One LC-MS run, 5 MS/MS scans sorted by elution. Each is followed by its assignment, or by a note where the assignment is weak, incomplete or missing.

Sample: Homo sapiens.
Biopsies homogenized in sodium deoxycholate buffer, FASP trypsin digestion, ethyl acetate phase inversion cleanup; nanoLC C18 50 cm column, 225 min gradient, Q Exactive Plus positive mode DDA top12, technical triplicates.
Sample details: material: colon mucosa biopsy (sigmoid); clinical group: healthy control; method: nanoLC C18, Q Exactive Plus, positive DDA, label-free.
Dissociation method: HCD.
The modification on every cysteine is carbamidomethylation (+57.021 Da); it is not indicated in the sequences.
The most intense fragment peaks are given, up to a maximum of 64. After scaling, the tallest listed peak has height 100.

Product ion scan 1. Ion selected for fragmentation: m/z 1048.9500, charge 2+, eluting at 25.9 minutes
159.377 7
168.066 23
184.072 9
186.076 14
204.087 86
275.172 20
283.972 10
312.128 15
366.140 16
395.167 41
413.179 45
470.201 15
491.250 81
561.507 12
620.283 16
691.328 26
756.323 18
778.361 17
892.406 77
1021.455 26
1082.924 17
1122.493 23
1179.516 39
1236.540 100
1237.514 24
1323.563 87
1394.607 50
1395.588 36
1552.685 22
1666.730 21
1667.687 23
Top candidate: GSGAGTGGGTASGGTEGGSAESEGAK
Confidence in the match: secure
Lower-ranked matches: none close
Observed mass: 2095.885 Da
Order not shown by the fragments: G1-T6, G9-T10, S22-E23, G24-K26
Identified fragments: 275.172 y3, 491.250 y5, 620.283 y6, 691.328 y7, 778.361 y8, 892.406 y10, 1021.455 y11, 1122.493 y12, 1179.516 y13, 1236.540 y14, 1323.563 y15, 1394.607 y16, 1552.685 y18, 1666.730 y20, 184.072 b3-H2O, 312.128 b5-H2O, 413.179 b6-H2O, 470.201 b7-H2O, 756.323 b11-H2O

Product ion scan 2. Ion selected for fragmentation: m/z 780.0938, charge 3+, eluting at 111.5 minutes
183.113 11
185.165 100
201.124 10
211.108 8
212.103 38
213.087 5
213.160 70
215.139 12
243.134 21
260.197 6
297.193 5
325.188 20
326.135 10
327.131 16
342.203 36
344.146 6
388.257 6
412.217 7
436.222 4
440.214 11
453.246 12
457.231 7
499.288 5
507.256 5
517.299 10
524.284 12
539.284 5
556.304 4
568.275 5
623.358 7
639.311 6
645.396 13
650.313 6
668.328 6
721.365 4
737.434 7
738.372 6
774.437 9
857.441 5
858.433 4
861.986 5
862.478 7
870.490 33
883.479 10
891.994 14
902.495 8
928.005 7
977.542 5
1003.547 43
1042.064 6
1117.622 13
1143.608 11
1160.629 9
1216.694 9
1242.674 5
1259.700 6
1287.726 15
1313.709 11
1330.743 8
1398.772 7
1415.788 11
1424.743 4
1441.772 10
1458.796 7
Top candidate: VLEVDPNIQAVR(cit)TQEKEQIK
Confidence in the match: favoured
Lower-ranked matches: VLEVDPNIQAVRTQ(deam)EKEQIK, outside chance
Localization is not certain.
Observed mass: 2337.260 Da
Identified fragments (first sequence): 260.197 y2, 388.257 y3, 517.299 y4, 645.396 y5, 774.437 y6, 902.495 y7, 1003.547 y8, 1160.629 y9, 1259.700 y10, 1330.743 y11, 1458.796 y12, 891.994 y15^2, 213.160 b2, 342.203 b3, 556.304 b5, 499.288 y4-H2O, 1143.608 y9-NH3, 1242.674 y10-NH3, 1313.709 y11-NH3, 1441.772 y12-NH3, 883.479 y15-NH3^2, 862.478 b8-H2O, 185.165 a2, 212.103 PN internal, 213.087 DP internal, 215.139 LE-CO internal, 243.134 LE internal, 325.188 PNI internal, 326.135 EVD-H2O internal, 327.131 DPN internal, 344.146 EVD internal, 440.214 DPNI internal, 453.246 PNIQ internal, 457.231 LEVD internal, 524.284 PNIQA internal

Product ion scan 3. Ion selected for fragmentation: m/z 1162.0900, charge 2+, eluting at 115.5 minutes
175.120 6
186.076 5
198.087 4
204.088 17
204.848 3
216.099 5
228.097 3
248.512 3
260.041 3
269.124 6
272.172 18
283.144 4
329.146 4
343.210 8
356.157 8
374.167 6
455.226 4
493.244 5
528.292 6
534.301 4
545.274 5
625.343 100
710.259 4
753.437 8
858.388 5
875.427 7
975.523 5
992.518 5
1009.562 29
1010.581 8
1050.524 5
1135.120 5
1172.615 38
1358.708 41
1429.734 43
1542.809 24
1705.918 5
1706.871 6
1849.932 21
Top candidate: (ac)-SQSVSSYLAWYQQKPGQAPR
Confidence in the match: probable
Lower-ranked matches: none close
Observed mass: 2322.165 Da
Order not shown by the fragments: S1-Y7, G16-Q17
Identified fragments: 175.120 y1, 272.172 y2, 343.210 y3, 528.292 y5, 625.343 y6, 753.437 y7, 1009.562 y9, 1172.615 y10, 1358.708 y11, 1429.734 y12, 1542.809 y13, 992.518 y9-NH3, 198.087 QS-H2O internal, 216.099 QS internal

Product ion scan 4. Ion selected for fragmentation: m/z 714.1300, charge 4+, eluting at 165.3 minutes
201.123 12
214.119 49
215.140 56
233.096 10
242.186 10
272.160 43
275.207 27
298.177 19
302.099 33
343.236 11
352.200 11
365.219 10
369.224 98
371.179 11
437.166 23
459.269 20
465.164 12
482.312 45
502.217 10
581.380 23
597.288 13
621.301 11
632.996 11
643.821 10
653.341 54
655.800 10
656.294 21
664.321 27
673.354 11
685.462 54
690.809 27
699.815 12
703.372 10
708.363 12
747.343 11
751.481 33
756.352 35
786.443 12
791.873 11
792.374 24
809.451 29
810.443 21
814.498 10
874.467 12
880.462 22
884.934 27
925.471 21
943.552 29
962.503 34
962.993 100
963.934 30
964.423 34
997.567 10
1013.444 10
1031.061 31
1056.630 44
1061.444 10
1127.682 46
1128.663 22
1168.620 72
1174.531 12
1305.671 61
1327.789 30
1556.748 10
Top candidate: WGLTTRTIGVMTMVHGDNMGLVLPPR selected as M+1
Confidence in the match: probable
Lower-ranked matches: none close
Observed mass: 2852.491 Da (M+1 peak)
Order not shown by the fragments: W1-I8, G9-V14, G16-M19, G20-L21, P24-R26
Identified fragments: 369.224 y3, 482.312 y4, 581.380 y5, 751.481 y7, 1168.620 y11, 1305.671 y12, 653.341 y12^2, 962.503 y18^2, 352.200 y3-NH3, 925.471 y17-NH3^2, 272.160 GLT internal

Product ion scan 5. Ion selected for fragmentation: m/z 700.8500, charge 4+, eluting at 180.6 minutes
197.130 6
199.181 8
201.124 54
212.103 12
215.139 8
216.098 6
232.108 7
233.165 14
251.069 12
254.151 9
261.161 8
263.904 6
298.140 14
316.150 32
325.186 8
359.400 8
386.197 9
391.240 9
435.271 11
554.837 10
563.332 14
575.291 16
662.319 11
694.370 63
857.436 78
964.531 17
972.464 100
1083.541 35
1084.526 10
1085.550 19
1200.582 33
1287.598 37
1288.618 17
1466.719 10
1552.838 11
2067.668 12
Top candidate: (ac)-KEELEEMLVEKLSDLDYMQFIR
Confidence in the match: probable
Lower-ranked matches: none close
Observed mass: 2799.371 Da
Order not shown by the fragments: K1-L12, F20-R22
Identified fragments: 435.271 y3, 563.332 y4, 694.370 y5, 857.436 y6, 972.464 y7, 1085.550 y8, 1200.582 y9, 1287.598 y10, 201.124 LS internal, 233.165 FI-CO internal, 261.161 FI internal, 298.140 LSD-H2O internal, 316.150 LSD internal